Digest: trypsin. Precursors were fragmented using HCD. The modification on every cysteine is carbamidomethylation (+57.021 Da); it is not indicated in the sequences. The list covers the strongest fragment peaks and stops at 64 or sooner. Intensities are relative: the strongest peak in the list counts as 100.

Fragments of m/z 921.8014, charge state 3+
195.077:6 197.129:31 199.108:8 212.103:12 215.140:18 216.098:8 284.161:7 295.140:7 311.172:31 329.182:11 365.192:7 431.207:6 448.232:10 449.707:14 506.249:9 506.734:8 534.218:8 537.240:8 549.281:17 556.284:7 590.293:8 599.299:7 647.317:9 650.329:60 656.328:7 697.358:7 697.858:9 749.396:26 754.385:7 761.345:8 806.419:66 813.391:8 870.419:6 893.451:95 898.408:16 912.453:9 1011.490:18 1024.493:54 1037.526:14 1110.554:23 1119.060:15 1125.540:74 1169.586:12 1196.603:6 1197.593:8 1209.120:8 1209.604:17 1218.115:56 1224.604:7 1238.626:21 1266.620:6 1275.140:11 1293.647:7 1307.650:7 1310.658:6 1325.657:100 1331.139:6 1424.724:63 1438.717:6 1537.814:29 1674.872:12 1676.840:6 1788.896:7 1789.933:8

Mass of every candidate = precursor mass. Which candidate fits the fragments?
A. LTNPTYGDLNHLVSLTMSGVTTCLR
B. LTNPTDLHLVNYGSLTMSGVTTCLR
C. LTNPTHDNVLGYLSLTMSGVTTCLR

A, sequence LTNPTYGDLNHLVSLTMSGVTTCLR.

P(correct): 99%
Fragment ions: {"y12": 1325.657, "y8": 893.451, "y10": 1125.540, "y7": 806.419, "y13": 1424.724, "y5": 650.329, "y22^2": 1218.115, "y9": 1024.493, "b2-H2O": 197.129, "b3-H2O": 311.172, "y14": 1537.814, "y6": 749.396, "y20-NH3^2": 1110.554, "y11": 1238.626, "b2": 215.140, "y22-NH3^2": 1209.604, "y4": 549.281, "y20^2": 1119.060, "y19^2": 1037.526, "int. NP": 212.103, "y21^2": 1169.586, "y15": 1674.872, "y23^2": 1275.140, "b3": 329.182, "y3": 448.232, "int. TN": 216.098, "int. PTYGD": 534.218, "int. PT": 199.108, "b14-H2O^2": 754.385, "y16": 1788.896, "y12-H2O": 1307.650, "int. LNH": 365.192, "y3-NH3": 431.207, "y23-NH3^2": 1266.620}